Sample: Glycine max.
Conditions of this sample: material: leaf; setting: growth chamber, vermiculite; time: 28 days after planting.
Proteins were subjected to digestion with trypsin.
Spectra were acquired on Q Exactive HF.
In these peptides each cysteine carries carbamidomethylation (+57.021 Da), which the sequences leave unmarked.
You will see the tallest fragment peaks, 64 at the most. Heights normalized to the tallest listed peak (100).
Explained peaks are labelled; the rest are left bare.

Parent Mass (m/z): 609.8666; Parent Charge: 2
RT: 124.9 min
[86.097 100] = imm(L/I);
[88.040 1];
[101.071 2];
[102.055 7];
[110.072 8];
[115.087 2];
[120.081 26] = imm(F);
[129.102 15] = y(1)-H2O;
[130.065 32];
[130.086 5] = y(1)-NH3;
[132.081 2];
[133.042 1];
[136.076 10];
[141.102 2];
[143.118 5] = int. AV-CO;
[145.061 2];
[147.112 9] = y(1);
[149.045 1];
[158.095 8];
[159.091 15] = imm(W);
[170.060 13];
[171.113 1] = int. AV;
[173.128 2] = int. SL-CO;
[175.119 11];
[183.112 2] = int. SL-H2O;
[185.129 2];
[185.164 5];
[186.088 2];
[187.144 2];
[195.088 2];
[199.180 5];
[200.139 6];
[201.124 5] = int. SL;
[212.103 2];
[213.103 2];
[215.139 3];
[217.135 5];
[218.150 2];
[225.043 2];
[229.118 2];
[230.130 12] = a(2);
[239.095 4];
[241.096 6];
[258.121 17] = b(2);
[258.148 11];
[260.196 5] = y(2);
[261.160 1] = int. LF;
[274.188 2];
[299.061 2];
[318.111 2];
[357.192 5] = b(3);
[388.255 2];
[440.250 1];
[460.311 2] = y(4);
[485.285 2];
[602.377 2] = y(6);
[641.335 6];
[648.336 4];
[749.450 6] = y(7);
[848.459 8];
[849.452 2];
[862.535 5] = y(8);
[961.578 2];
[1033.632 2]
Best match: WAVLFAASLLK
ID confidence: 50%
Other possibilities: WAVLFAASILK, probability 50%
Precursor neutral mass: 1217.719 Da